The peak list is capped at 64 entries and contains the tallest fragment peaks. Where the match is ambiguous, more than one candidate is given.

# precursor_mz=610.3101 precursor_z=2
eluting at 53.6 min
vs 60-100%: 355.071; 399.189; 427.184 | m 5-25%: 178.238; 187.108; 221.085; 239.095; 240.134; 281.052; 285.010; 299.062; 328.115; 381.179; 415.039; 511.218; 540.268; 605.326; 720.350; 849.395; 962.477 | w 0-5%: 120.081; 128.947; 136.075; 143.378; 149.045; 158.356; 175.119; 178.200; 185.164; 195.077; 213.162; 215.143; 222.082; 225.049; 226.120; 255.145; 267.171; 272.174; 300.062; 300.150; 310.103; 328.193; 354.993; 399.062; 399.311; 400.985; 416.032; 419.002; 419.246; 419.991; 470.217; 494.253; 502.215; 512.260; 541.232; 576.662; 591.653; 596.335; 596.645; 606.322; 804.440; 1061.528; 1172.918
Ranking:
#1 GTVLEDWFPR (prob. 0.90)
PTMs: none
Formula: C57H82N14O16
Calculated monoisotopic mass: 1218.6033 Da
Cleavages seen: 8 of 9
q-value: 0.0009
Precursor neutral mass: 1218.606 Da
Termini: one end was not made by the enzyme
Order taken from the database: G1-T2
Ion assignments: 120.081 imm. F, 175.119 y1, 240.134 b3-H2O, 255.145 y2-NH3, 272.174 y2, 419.246 y3, 605.326 y4, 720.350 y5, 849.395 y6, 962.477 y7, 1061.528 y8

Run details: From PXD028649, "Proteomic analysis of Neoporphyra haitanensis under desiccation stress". Biological source: Pyropia haitanensis. Sample details: material: thalli; treatment: desiccation to 5% relative water content. Enzyme: trypsin. MS2 spectra: HCD, acquired on Orbitrap Fusion Lumos.